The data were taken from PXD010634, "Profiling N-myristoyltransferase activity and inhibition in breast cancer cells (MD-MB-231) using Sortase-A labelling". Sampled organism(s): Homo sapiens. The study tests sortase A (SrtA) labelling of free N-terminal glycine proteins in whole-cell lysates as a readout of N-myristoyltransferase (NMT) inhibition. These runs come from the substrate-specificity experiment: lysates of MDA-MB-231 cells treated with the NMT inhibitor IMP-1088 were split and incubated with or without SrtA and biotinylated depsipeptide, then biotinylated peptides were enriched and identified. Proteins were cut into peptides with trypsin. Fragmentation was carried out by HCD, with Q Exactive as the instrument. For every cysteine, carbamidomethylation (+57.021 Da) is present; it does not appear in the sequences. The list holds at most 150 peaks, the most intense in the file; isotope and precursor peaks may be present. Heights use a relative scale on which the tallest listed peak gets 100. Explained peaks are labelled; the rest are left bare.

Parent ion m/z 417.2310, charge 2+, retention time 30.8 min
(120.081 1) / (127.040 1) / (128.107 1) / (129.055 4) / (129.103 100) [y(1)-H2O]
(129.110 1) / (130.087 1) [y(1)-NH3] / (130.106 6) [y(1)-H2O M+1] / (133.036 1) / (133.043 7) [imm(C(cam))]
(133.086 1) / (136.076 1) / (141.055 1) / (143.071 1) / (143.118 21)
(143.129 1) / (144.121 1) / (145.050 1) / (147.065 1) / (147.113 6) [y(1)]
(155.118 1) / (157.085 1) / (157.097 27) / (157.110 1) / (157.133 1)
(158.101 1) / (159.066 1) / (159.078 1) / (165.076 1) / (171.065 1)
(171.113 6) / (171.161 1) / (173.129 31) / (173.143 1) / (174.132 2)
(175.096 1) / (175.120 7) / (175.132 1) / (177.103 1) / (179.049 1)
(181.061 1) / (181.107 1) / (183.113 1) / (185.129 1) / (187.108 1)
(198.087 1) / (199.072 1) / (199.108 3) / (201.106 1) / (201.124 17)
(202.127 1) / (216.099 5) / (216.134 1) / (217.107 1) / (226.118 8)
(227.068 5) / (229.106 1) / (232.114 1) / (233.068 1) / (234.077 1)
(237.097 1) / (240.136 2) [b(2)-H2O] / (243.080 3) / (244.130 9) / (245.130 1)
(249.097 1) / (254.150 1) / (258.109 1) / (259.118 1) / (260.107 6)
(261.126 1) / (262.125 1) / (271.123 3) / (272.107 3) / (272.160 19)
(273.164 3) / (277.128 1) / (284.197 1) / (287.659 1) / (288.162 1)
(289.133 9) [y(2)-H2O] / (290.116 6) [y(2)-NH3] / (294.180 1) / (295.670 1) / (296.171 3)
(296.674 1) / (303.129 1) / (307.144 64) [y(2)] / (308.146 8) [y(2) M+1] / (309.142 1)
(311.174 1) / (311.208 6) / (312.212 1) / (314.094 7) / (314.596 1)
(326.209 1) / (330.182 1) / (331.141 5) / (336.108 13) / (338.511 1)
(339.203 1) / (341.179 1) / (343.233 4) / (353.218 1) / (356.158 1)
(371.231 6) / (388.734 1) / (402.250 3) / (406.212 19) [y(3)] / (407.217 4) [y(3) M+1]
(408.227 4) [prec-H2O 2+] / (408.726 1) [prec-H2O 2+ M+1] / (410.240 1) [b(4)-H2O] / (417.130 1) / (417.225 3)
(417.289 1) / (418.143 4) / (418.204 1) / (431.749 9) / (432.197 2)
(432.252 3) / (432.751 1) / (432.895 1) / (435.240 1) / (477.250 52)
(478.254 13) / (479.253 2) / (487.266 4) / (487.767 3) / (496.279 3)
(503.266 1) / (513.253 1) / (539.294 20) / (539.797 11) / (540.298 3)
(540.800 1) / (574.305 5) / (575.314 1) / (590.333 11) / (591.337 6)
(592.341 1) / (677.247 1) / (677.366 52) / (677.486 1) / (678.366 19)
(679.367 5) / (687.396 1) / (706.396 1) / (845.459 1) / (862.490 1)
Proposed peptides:
1. KEGIVCK - 75%
2. something else - 25%
Measured neutral mass: 832.447 Da